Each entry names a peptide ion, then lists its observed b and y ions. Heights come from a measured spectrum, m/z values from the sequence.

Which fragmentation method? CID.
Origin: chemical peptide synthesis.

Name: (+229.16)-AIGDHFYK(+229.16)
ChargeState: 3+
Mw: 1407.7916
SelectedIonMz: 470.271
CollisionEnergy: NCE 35
(343.707 7.0%) "y3++"
(362.203 100.0%) "b5++"
(376.276 28.0%) "y1"
(412.237 10.0%) "y4++"
(414.291 2.0%) "b2"
(435.737 49.0%) "b6++"
(517.269 6.0%) "b7++"
(539.339 90.0%) "y2"
(586.340 41.0%) "b4"
(686.407 34.0%) "y3"
(723.399 18.0%) "b5"

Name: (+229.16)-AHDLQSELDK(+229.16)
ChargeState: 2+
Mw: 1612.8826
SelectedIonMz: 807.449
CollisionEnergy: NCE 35
(301.207 11.5%) "b1"
(376.276 100.0%) "y1"
(410.734 4.6%) "y5++"
(438.266 12.6%) "b2"
(441.238 1.1%) "b6++"
(474.764 1.1%) "y6++"
(491.303 12.6%) "y2"
(505.759 2.3%) "b7++"
(531.306 1.1%) "y7++"
(553.293 91.9%) "b3"
(562.301 3.4%) "b8++"
(588.819 1.1%) "y8++"
(604.387 23.0%) "y3"
(619.814 3.4%) "b9++"
(657.349 16.1%) "y9++"
(666.377 18.4%) "b4"
(733.429 20.7%) "y4"
(794.436 14.9%) "b5"
(820.461 23.0%) "y5"
(881.468 13.8%) "b6"
(948.520 14.9%) "y6"
(1010.510 20.7%) "b7"
(1061.604 82.8%) "y7"
(1123.594 11.5%) "b8"
(1176.631 19.5%) "y8"
(1238.621 87.4%) "b9"
(1313.690 14.9%) "y9"

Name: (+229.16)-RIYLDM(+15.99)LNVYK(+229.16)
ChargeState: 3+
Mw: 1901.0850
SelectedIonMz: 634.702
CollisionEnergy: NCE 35
(376.276 19.4%) "y1"
(445.768 100.0%) "b5++"
(519.286 11.1%) "b6++"
(539.339 63.9%) "y2"
(575.828 8.3%) "b7++"
(638.407 5.6%) "y3"
(682.384 30.6%) "b9++"
(752.450 16.7%) "y4"
(763.916 5.6%) "b10++"
(865.534 5.6%) "y5"
(890.530 5.6%) "b5"
(1012.570 16.7%) "y6"

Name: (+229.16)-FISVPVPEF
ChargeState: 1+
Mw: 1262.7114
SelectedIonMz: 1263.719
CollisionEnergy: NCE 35
(377.239 8.0%) "b1"
(392.182 4.0%) "y3"
(490.323 18.0%) "b2"
(577.355 40.0%) "b3"
(588.303 5.0%) "y5"
(676.423 100.0%) "b4"
(687.371 1.0%) "y6"
(773.476 11.0%) "b5"
(872.544 89.0%) "b6"
(1098.640 17.0%) "b8"

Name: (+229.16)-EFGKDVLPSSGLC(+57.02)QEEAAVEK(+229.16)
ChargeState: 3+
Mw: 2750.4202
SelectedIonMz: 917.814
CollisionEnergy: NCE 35
(359.213 2.6%) "b1"
(373.734 1.3%) "y5++"
(376.276 39.0%) "y1"
(453.250 2.6%) "b6++"
(502.777 1.3%) "y7++"
(505.318 49.3%) "y2"
(506.281 13.0%) "b2"
(509.792 2.6%) "b7++"
(558.319 1.3%) "b8++"
(563.303 6.5%) "b3"
(566.806 3.9%) "y8++"
(601.835 6.5%) "b9++"
(604.387 40.3%) "y3"
(645.351 6.5%) "b10++"
(646.821 6.5%) "y9++"
(673.861 7.8%) "b11++"
(675.424 50.6%) "y4"
(691.398 5.2%) "b4"
(703.363 5.2%) "y10++"
(730.403 24.7%) "b12++"
(731.874 9.1%) "y11++"
(746.461 31.2%) "y5"
(775.390 10.4%) "y12++"
(806.425 7.8%) "b5"
(810.419 9.1%) "b13++"
(818.906 7.8%) "y13++"
(867.432 100.0%) "y14++"
(874.448 29.9%) "b14++"
(875.504 45.5%) "y6"
(905.493 7.8%) "b6"
(923.975 2.6%) "y15++"
(938.969 11.7%) "b15++"
(973.509 3.9%) "y16++"
(1003.491 19.5%) "b16++"
(1004.546 24.7%) "y7"
(1018.577 64.9%) "b7"
(1031.022 7.8%) "y17++"
(1039.009 33.8%) "b17++"
(1074.528 42.8%) "b18++"
(1095.070 2.6%) "y18++"
(1115.630 15.6%) "b8"
(1124.062 44.2%) "b19++"
(1132.605 11.7%) "y8"
(1188.583 22.1%) "b20++"
(1197.115 1.3%) "y20++"
(1202.662 6.5%) "b9"
(1289.694 11.7%) "b10"
(1292.635 11.7%) "y9"
(1346.715 1.3%) "b11"
(1405.719 2.6%) "y10"
(1459.799 6.5%) "b12"
(1462.741 3.9%) "y11"
(1549.773 1.3%) "y12"
(1619.830 1.3%) "b13"
(1733.858 3.9%) "y14"

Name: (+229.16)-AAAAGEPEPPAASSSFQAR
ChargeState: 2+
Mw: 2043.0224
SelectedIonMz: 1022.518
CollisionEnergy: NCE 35
(301.207 5.0%) "b1"
(372.244 13.0%) "b2"
(443.282 22.0%) "b3"
(514.319 21.0%) "b4"
(521.283 1.0%) "y4"
(559.783 5.0%) "y11++"
(571.340 19.0%) "b5"
(608.315 2.0%) "y5"
(672.831 20.0%) "y13++"
(695.347 3.0%) "y6"
(700.383 88.0%) "b6"
(782.379 7.0%) "y7"
(797.435 3.0%) "b7"
(836.900 1.0%) "y17++"
(853.416 5.0%) "y8"
(924.453 2.0%) "y9"
(926.478 56.0%) "b8"
(1118.559 88.0%) "y11"
(1120.584 3.0%) "b10"
(1191.621 3.0%) "b11"
(1247.601 3.0%) "y12"
(1262.658 4.0%) "b12"
(1344.654 100.0%) "y13"
(1349.690 2.0%) "b13"
(1436.722 1.0%) "b14"
(1473.697 6.0%) "y14"
(1523.754 1.0%) "b15"
(1530.718 20.0%) "y15"
(1601.755 11.0%) "y16"
(1670.822 1.0%) "b16"
(1672.792 7.0%) "y17"
(1743.830 5.0%) "y18"
(1798.881 1.0%) "b17"
(1869.918 3.0%) "b18"